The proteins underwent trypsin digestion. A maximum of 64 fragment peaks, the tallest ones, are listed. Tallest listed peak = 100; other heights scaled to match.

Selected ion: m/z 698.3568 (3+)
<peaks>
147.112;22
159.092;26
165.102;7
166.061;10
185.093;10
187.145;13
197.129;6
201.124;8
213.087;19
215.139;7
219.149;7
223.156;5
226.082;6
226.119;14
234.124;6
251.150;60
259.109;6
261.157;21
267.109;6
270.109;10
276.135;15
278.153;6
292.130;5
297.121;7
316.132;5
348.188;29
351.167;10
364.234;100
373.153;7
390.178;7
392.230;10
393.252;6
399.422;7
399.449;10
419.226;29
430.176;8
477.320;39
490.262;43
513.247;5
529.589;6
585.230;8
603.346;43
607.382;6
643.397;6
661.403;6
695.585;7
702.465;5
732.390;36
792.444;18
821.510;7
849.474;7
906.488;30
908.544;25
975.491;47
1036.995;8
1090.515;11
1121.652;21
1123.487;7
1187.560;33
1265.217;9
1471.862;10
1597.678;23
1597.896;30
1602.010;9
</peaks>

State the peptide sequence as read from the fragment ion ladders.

A precursor at m/z 698.3568 with charge 3+ means a neutral mass of 2092.049 Da.

y-ion ladder, read starting at the C-terminus, from H2O plus a proton (19.018):
y1 147.112: +128.094 = K
y2 261.157: +114.045 = N
y3 348.188: +87.031 = S
y4 419.226: +71.038 = A
y5 490.262: +71.036 = A
y6 603.346: +113.084 = L/I
y7 732.390: +129.044 = E
y9 975.491: +243.101 = a gap (could be D + Q, or E + N, or G + W, in either order)
y10 1090.515: +115.024 = D
y11 1187.560: +97.045 = P
MH+ - last y ion: 905.50 = a stretch of undetermined residues

Reading the b ions from the N-terminus, with a proton (1.007) as the start:
b2 251.150: +250.143 = a gap (could be H + L/I, in either order)
b3 364.234: +113.084 = L/I
b4 477.320: +113.086 = L/I
b6 661.403: +184.083 = a gap (could be P + S, in either order)
b7 792.444: +131.041 = M
b8 906.488: +114.044 = N

The steps fix {250.143}LL{184.083}MNPD{243.101}ELAASNK, where a mass stands for residues that they leave open. L stands for leucine or isoleucine, which have the same mass.

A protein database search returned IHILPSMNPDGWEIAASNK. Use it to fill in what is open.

- IH: calculated 250.143, observed 250.143
- PS: calculated 184.085, observed 184.083
- GW: calculated 243.101, observed 243.101
Peptide mass: 2092.041 Da (calculated).

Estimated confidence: almost certain, 99%
Peak annotations:
y1	147.112
immonium W	159.092
int PS	185.093
int PD	213.087
a2	223.156
b2	251.150
y2	261.157
int PDG	270.109
int WE	316.132
y3	348.188
b3	364.234
int GWE	373.153
y4	419.226
int PSMN	430.176
b4	477.320
y5	490.262
int PDGWE	585.230
y6	603.346
b6-H2O	643.397
b6	661.403
y7	732.390
b7	792.444
b8	906.488
y9	975.491
y10	1090.515
y11	1187.560
Likely interfering peptide: FQNVSTLTIFVK, charge 2, m/z 698.90; its peaks: b2 276.135, b3 390.178, y3 393.252, y5 607.382, y7 821.510, y8 908.544, y10 1121.652